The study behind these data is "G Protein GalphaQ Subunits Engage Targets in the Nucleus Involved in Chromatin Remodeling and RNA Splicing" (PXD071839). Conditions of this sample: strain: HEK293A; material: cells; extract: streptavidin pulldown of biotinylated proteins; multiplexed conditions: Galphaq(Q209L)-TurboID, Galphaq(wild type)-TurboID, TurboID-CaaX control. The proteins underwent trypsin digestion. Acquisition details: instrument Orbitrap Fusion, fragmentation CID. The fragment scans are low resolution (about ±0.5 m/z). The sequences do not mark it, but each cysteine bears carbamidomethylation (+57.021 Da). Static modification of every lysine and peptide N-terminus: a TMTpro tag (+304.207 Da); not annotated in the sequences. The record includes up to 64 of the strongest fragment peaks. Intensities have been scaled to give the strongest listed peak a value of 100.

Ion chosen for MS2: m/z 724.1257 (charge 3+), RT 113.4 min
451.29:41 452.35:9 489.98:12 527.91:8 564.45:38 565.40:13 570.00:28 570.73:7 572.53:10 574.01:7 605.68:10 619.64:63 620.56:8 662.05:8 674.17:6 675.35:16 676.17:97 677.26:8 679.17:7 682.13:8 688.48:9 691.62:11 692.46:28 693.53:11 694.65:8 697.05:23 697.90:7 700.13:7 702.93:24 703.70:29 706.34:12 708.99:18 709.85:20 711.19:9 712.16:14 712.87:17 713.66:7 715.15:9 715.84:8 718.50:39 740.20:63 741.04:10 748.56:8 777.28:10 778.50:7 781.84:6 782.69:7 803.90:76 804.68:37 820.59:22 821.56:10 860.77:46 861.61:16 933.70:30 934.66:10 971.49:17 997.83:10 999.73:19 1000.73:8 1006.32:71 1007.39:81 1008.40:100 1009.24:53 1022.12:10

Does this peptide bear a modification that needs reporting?
None to report.

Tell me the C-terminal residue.
K, that is, lysine.

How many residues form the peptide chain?
Its length is 10 residues.

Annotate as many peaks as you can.
451.29 (y(1) +K) | 564.45 (y(2) +L) | 692.46 (y(3) +Q) | 820.59 (y(4) +Q) | 933.70 (y(5) +L) | 489.98 (b(3) 2+ +KQL) | 570.00 (b(4) 2+ +C) | 619.64 (b(5) 2+ +V) | 676.17 (b(6) 2+ +L) | 740.20 (b(7) 2+ +Q) | 803.90 (b(8) 2+ +Q) | 860.77 (b(9) 2+ +L) | 718.50 (prec-H2O 3+) | 452.35 (y(1) isotope) | 565.40 (y(2) isotope) | 693.53 (y(3) isotope) | 821.56 (y(4) isotope) | 934.66 (y(5) isotope)

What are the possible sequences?
KQLCVLQQLK
Reliability: very high, 99%
Runners-up: none

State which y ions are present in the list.
y1, y2, y3, y4 and y5.

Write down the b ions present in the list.
b3, b4, b5, b6, b7, b8 and b9.

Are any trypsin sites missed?
No cut occurred after K1, so the count is 1.

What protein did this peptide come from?
Centromere protein F (CENPF, P49454), residues 2316 to 2325.